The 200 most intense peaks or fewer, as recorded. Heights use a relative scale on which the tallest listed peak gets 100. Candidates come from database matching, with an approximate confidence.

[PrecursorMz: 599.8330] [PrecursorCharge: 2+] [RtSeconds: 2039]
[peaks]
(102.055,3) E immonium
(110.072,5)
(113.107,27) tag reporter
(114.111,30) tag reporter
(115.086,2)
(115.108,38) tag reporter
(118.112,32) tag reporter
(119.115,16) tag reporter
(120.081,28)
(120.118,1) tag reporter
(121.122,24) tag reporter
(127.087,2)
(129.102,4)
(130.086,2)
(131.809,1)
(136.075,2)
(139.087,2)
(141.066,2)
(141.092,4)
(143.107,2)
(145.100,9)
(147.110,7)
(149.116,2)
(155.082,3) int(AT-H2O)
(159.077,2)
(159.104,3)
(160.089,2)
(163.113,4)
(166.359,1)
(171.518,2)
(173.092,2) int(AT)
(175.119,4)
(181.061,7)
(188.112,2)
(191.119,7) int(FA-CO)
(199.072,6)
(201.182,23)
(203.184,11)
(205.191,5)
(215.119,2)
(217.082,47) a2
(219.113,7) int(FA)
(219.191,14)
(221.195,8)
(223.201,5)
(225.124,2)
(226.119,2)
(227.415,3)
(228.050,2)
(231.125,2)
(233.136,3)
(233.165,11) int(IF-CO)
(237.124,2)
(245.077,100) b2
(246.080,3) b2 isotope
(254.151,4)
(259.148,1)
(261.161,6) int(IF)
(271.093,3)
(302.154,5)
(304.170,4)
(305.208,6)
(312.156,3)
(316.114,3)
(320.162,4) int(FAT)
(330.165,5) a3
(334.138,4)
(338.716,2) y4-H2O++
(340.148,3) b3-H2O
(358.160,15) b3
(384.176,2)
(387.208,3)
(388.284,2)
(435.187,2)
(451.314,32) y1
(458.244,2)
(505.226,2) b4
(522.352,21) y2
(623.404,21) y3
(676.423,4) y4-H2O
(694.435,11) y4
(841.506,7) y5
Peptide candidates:
- DEIFATAK(itraq8) [0.99]
Calculated monoisotopic mass: 1197.6548 Da; Cleavages seen: 6 of 7; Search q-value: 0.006; Protein's organism: Capra hircus

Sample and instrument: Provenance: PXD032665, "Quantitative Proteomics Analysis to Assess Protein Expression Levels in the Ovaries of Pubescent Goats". Organism(s): Capra hircus. Experimental condition: strain: Anhui white goat; material: ovary; itraq mix: prepubertal and pubertal ovaries. Proteolysis was carried out with trypsin. The mass spectrometer used for acquisition was Q Exactive HF.